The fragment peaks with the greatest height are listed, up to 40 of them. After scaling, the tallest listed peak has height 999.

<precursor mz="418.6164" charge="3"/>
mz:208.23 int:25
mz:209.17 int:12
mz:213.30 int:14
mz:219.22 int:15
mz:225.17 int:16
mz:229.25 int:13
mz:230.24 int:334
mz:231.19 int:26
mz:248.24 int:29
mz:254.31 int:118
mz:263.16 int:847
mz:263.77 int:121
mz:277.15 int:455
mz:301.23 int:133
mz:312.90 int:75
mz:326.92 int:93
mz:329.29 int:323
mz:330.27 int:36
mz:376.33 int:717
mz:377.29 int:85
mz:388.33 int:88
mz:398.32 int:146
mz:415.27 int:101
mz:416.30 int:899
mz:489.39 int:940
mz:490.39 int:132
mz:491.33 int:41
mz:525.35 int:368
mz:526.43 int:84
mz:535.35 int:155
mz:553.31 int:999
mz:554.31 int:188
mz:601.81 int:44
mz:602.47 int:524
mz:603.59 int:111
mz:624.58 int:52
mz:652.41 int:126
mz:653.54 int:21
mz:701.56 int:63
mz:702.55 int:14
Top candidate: (+229.16)-VSHVIIK(+229.16)
Conf.: very strong
Mods: a TMT 6/10/11-plex tag on the N-terminus and a TMT 6/10/11-plex tag on K7
Elemental formula: C53[13C]8H106N12[15N]2O13
Calculated monoisotopic mass: 1252.8273 Da
Backbone bonds with an ion: 6 of 6
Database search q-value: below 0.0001
Protein: Lactase/phlorizin hydrolase (Lct, F8VPT3)
Location: 1096-1102
Species: Mus musculus
Assignments: 277.15 -> b3(2+); 301.23 -> a1; 326.92 -> b4(2+); 329.29 -> b1; 376.33 -> y1; 377.29 -> y1 isotope; 388.33 -> a2; 398.32 -> b2-H2O; 416.30 -> b2; 489.39 -> y2; 490.39 -> y2 isotope; 525.35 -> a3; 535.35 -> b3-H2O; 553.31 -> b3; 554.31 -> b3 isotope; 602.47 -> y3; 603.59 -> y3 isotope; 652.41 -> b4; 653.54 -> b4 isotope; 701.56 -> y4; 702.55 -> y4 isotope

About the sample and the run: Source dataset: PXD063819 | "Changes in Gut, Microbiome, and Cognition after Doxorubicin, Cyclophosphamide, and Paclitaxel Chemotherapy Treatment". The biological source of the sample is Mus musculus. Cleaved with trypsin. The instrument used was Orbitrap Eclipse. MS2 resolution: low (0.5 m/z tolerance).